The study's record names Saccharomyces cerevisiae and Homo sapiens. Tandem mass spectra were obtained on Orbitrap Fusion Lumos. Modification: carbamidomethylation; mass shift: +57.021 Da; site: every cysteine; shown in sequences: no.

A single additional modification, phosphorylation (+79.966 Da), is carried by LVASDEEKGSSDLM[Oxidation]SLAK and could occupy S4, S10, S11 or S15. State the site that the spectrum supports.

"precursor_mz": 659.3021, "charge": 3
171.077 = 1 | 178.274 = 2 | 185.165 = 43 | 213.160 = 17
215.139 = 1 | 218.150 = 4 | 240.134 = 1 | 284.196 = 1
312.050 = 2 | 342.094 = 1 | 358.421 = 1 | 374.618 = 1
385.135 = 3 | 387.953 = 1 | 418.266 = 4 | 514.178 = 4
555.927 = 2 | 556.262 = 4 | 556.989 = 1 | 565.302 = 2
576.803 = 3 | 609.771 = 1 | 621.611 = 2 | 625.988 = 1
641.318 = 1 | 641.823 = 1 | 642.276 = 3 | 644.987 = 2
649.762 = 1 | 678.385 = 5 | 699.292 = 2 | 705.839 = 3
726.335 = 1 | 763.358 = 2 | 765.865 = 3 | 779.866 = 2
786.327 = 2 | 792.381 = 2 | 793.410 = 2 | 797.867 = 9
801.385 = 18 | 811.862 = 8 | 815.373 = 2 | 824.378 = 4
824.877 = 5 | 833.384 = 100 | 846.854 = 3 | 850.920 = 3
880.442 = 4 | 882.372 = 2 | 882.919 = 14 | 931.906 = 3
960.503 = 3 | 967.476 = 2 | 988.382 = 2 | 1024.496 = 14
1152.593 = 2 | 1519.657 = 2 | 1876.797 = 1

The evidence from y11++ at 576.803, y13++ at 705.839 and y10 at 1024.496 fits S4 and not S10. Fits S4, not S11: y13++ at 705.839, y8 at 880.442 and y10 at 1024.496. What is seen for y6 at 678.385, y8 at 880.442 and y10 at 1024.496 fits S4 and does not fit S15. The location is S4: LVAS[Phospho]DEEKGSSDLM[Oxidation]SLAK.

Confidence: almost certain, 99%
Peak identities: 185.165 = a2, 213.160 = b2, 218.150 = y2, 284.196 = b3, 418.266 = y4, 565.302 = y5, 576.803 = y11++, 621.611 = y17+++, 641.318 = y12++, 641.823 = y12++ isotope, 649.762 = b12++, 678.385 = y6, 705.839 = y13++, 726.335 = b7-H3PO4, 763.358 = y14++, 793.410 = y7, 797.867 = y15-H3PO4++, 833.384 = y16-H3PO4++, 846.854 = y15++, 880.442 = y8, 882.372 = y16++, 882.919 = y17-H3PO4++, 931.906 = y17++, 960.503 = y10-CH4SO, 967.476 = y9, 1024.496 = y10, 1152.593 = y11